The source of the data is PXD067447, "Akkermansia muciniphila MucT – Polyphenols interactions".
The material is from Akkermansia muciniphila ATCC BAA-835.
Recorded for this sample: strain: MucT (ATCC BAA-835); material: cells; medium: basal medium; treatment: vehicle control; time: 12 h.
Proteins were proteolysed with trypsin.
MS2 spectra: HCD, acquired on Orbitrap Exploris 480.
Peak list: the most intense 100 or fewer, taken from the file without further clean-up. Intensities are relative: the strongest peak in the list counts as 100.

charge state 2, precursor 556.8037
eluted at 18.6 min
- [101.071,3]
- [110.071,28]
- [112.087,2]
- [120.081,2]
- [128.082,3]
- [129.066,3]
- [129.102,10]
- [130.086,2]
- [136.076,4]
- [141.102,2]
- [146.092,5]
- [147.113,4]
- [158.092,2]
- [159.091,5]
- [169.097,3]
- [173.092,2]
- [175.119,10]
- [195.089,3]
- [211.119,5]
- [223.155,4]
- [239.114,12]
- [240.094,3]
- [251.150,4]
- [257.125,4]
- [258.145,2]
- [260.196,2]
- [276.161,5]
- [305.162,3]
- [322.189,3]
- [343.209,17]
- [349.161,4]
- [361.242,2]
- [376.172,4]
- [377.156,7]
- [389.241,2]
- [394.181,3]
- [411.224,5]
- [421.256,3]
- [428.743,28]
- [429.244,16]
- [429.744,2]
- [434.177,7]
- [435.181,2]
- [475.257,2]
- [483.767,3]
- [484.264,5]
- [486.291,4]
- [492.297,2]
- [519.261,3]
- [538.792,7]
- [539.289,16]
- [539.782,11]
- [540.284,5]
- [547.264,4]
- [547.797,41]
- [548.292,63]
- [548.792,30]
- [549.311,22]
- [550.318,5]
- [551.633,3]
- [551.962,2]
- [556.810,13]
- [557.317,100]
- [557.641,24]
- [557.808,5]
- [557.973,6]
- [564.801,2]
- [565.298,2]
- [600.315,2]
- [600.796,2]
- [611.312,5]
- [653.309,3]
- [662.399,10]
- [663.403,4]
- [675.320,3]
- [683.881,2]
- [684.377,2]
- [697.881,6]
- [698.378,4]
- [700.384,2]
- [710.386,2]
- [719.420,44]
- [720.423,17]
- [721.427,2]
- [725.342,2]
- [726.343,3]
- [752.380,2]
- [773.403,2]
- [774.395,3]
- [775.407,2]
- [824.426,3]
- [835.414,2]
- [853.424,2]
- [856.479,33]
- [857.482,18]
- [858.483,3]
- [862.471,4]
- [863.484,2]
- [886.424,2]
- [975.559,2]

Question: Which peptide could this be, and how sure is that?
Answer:
1. QQHGLGAVFR | 99%

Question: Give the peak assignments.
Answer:
548.292: precursor-NH3++
719.420: y7
547.797: precursor-H2O++
856.479: y8
548.792: precursor-NH3++ isotope
110.071: immonium H
428.743: y8++
549.311: y5
857.482: y8 isotope
720.423: y7 isotope
429.244: y8++ isotope
239.114: b2-H2O
175.119: y1
662.399: y6
434.177: b4-NH3
377.156: b3-NH3
550.318: y5 isotope
663.403: y6 isotope
376.172: b3-H2O
257.125: b2
547.264: b5-NH3
394.181: b3
129.066: internal GA
101.071: a1
421.256: y3
858.483: y8 2nd isotope
305.162: y2-NH3
322.189: y2
774.395: b8-NH3
195.089: internal HG
675.320: b7-NH3
721.427: y7 2nd isotope
429.744: y8++ 2nd isotope
492.297: y4
120.081: immonium F
158.092: y1-NH3
435.181: b4-NH3 isotope
112.087: immonium R-NH3
773.403: b8-H2O

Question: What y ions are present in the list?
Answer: y1, y2, y3, y4, y5, y6, y7 and y8.

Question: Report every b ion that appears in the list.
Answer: b2 and b3.